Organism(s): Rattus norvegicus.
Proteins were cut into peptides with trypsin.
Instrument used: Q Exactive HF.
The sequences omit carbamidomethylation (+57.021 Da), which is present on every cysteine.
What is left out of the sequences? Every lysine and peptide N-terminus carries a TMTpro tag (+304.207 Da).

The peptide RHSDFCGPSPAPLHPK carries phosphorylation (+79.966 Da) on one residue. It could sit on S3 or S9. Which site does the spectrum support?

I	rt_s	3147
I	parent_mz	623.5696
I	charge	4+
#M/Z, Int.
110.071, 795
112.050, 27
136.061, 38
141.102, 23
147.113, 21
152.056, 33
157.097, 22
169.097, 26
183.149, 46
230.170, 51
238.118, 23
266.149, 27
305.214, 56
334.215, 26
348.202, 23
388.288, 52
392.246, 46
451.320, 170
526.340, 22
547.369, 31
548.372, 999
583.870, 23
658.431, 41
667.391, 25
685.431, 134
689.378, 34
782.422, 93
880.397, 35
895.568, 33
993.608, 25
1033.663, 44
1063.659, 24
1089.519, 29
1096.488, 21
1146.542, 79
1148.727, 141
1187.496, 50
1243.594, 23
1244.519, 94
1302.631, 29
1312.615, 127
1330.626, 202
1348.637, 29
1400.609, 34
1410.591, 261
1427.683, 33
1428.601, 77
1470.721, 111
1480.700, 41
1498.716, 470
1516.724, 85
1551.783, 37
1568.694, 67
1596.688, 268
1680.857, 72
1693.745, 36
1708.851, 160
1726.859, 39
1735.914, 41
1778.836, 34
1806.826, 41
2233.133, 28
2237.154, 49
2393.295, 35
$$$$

The modification resides on S3; written in full, RHS[Phospho]DFCGPSPAPLHPK. The observation of b4 at 880.397, b6 at 1187.496 and b7 at 1244.519 is consistent with S3 and inconsistent with S9.

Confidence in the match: 99%
Fragment ions: 451.32 [y1]; 548.37 [y2]; 685.43 [y3]; 895.57 [y5]; 1063.66 [y7]; 880.40 [b4]; 1187.50 [b6]; 1244.52 [b7]; 1428.60 [b9]; 1596.69 [b11]; 1693.75 [b12]; 1806.83 [b13]; 667.39 [b3-H3PO4]; 782.42 [b4-H3PO4]; 1089.52 [b6-H3PO4]; 1146.54 [b7-H3PO4]; 1243.59 [b8-H3PO4]; 1330.63 [b9-H3PO4]; 1410.59 [b9-H2O]; 1427.68 [b10-H3PO4]; 1498.72 [b11-H3PO4]; 1708.85 [b13-H3PO4]; 1400.61 [a9]; 1568.69 [a11]; 1778.84 [a13]; 141.10 [PA-CO internal]; 169.10 [PA internal]; 266.15 [PAP internal]; 348.20 [PLH internal]; 110.07 [imm. H]; 305.21 [whole tag]